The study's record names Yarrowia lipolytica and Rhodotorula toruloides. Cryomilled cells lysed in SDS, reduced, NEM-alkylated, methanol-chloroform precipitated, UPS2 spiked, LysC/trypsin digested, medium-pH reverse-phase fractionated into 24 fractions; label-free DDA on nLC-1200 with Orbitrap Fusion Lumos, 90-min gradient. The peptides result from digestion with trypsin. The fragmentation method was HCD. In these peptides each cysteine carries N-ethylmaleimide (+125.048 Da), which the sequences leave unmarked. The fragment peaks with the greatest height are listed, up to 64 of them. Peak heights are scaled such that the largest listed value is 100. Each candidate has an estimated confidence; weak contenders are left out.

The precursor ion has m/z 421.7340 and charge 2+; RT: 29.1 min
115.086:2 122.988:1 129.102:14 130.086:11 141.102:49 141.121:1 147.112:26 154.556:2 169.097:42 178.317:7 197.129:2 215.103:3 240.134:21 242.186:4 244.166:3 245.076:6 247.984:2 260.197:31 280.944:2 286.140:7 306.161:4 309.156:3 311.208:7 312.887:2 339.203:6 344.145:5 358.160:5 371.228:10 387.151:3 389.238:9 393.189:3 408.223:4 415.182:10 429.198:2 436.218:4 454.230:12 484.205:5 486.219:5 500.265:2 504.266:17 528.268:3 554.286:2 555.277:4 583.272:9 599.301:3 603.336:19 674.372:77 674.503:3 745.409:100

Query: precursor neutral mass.
By the relation M = (m/z − 1.00728) × 2, M is 841.453 Da.

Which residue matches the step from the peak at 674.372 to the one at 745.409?
A residue mass of 71.037, that of alanine (A), matches the observed gap of 71.037.

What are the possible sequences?
PAAVDELK
Conf.: 99%
Other contenders: n/a

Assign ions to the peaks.
745.409 -> y(7) | 674.372 -> y(6) | 141.102 -> a(2) | 169.097 -> b(2) | 260.197 -> y(2) | 147.112 -> y(1) | 240.134 -> b(3) | 603.336 -> y(5) | 504.266 -> y(4) | 129.102 -> y(1)-H2O | 454.230 -> b(5) | 130.086 -> y(1)-NH3 | 371.228 -> y(3)-H2O | 415.182 -> internal AVDE | 583.272 -> b(6) | 389.238 -> y(3) | 311.208 -> a(4) | 286.140 -> internal AVD | 339.203 -> b(4) | 245.076 -> internal DE | 344.145 -> internal VDE | 358.160 -> internal DEL | 555.277 -> a(6) | 242.186 -> y(2)-H2O | 436.218 -> b(5)-H2O | 215.103 -> internal VD

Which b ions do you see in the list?
b2, b3, b4, b5 and b6.

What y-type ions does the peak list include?
y1, y2, y3, y4, y5, y6 and y7.